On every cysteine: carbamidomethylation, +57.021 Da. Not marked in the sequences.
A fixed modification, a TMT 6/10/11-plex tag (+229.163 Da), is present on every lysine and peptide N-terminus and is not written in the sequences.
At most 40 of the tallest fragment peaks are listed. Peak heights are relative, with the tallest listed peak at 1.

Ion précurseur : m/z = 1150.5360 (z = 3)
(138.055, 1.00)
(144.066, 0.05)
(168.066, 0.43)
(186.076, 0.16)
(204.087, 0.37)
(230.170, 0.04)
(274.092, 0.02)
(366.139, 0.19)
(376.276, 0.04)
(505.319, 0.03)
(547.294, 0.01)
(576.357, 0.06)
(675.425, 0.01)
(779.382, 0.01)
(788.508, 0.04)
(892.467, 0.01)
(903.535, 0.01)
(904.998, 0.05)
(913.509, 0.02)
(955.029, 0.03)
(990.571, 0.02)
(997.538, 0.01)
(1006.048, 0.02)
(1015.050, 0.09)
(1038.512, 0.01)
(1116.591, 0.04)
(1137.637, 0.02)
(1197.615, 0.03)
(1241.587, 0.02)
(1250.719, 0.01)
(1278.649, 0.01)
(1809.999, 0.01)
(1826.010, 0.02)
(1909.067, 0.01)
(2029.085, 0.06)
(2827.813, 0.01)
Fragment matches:
376.276: y1+ +K
505.319: y2+ +E
576.357: y3+ +A
675.425: y4+ +V
788.508: y5+ +L
903.535: y6+ +D
990.571: y7+ +S
1137.637: y8+ +F
1250.719: y9+ +L
1038.512: b7+
138.055: HexNAc fragment
144.066: HexNAc fragment
168.066: HexNAc-2H2O
186.076: HexNAc-H2O
204.087: HexNAc
366.139: HexHexNAc
913.509: Y0++
1015.050: Y1++
1116.591: Y2++
1197.615: Y3++
1278.649: Y4++
1826.010: Y0+
2029.085: Y1+
230.170: tag ion
Candidate peptides:
  N[Glycan:HexNAc4Hex5]MTLFSDLVAEK via the M+1 peak | strong, 90%
Monoisotopic mass: 3447.5877 Da
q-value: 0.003
Neutral mass: 3448.586 Da (M+1 peak)
Stretches of unproven order: N1-T3

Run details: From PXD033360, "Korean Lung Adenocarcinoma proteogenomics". The sample derives from Homo sapiens. Conditions of this sample: material: lung tissue; clinical group: never-smoker lung adenocarcinoma without EGFR or ALK alteration; extract: tryptic peptides, high-pH reversed-phase fraction, global proteome; fraction: 3. The peptides result from digestion with trypsin. Tandem mass spectra were obtained on Q Exactive by means of HCD fragmentation.